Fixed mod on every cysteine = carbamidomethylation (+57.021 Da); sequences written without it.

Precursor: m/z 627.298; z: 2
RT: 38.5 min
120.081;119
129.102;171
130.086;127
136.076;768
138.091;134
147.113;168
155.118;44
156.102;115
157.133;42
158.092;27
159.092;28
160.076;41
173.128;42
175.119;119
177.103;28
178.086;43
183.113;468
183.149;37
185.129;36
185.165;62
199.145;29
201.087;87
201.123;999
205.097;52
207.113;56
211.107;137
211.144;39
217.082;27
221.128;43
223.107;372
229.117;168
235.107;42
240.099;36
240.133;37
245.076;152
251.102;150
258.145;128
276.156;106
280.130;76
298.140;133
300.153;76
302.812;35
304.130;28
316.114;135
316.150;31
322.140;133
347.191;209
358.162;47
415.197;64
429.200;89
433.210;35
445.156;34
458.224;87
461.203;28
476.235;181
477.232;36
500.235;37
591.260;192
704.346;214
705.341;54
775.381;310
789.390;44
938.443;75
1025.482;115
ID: EVSYALDEAEK - near certain, 99%
Mods: none
Formula: C54H84N12O22
Theoretical neutral mass: 1252.5823 Da
Share of listed intensity explained: 75%
Bonds covered: 9 of 10
Residues the ladder does not order: E1-V2
Peak identities: 129.102: y1-H2O, 130.086: y1-NH3, 136.076: Y immonium, 147.113: y1, 157.133: int(AL-CO), 185.129: int(AL), 201.087: int(EA), 201.123: a2, 207.113: int(YA-CO), 211.107: b2-H2O, 217.082: int(DE-CO), 223.107: int(SY-CO), 229.117: b2, 235.107: int(YA), 245.076: int(DE), 251.102: int(SY), 258.145: y2-H2O, 276.156: y2, 298.140: b3-H2O, 300.153: int(ALD), 304.130: int(SYA-H2O), 316.114: int(DEA), 316.150: b3, 322.140: int(SYA), 347.191: y3, 358.162: int(LDE), 429.200: int(ALDE), 445.156: int(DEAE), 458.224: y4-H2O, 461.203: b4-H2O, 476.235: y4, 591.260: y5, 704.346: y6, 775.381: y7, 938.443: y8, 1025.482: y9

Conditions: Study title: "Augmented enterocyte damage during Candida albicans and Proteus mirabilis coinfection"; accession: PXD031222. Species in the dataset: Candida albicans and Proteus mirabilis HI4320. Experimental condition: strain: HI4320; medium: KBM cell culture medium; treatment: none (unconditioned medium); time: 5 h. Proteolytic enzyme: trypsin. The instrument was Q Exactive HF.